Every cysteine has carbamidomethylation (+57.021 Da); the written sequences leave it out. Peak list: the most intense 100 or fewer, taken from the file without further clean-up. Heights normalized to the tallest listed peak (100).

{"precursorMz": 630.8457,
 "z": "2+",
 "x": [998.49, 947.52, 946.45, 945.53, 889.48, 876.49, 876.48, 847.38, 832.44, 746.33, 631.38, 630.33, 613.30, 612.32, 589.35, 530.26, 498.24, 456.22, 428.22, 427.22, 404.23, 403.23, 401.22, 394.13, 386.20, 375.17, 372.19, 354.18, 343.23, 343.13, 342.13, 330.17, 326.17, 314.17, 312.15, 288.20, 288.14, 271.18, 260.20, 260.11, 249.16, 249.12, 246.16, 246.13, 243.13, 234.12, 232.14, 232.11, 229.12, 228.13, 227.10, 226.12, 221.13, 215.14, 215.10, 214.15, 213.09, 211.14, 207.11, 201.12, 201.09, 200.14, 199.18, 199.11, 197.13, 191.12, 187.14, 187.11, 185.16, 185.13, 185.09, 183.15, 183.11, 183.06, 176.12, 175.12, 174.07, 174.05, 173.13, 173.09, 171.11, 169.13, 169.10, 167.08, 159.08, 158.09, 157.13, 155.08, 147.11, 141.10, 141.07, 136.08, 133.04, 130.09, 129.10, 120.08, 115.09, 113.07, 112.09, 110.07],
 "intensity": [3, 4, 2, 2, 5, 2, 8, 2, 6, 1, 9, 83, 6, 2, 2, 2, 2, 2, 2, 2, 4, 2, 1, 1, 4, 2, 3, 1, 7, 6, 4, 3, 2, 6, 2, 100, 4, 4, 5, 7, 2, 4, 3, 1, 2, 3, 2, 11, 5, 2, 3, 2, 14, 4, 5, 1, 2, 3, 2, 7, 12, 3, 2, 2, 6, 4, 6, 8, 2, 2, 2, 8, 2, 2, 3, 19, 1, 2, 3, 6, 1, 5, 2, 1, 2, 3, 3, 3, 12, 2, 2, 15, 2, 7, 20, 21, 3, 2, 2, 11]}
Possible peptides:
- AEIAPW(kyn)LESIK - about even, 40%
Neutral mass: 1259.677 Da
Peak labels: 147.11 -> y1, 260.20 -> y2, 589.35 -> y5, 876.48 -> y7, 947.52 -> y8, 201.09 -> b2, 314.17 -> b3, 129.10 -> y1-H2O, 130.09 -> y1-NH3, 173.09 -> a2

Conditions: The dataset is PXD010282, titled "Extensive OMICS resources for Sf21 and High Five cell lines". Organisms in this study: Spodoptera frugiperda and Trichoplusia ni. Sample conditions: strain: Sf21; material: cells; extract: tryptic peptides, high pH reversed-phase prefractionated; method: MaxQuant Andromeda peak list, HCD FTMS. Enzyme: trypsin. Peaks come from MaxQuant's processed lists, in which most multiply charged fragments are given as 1+.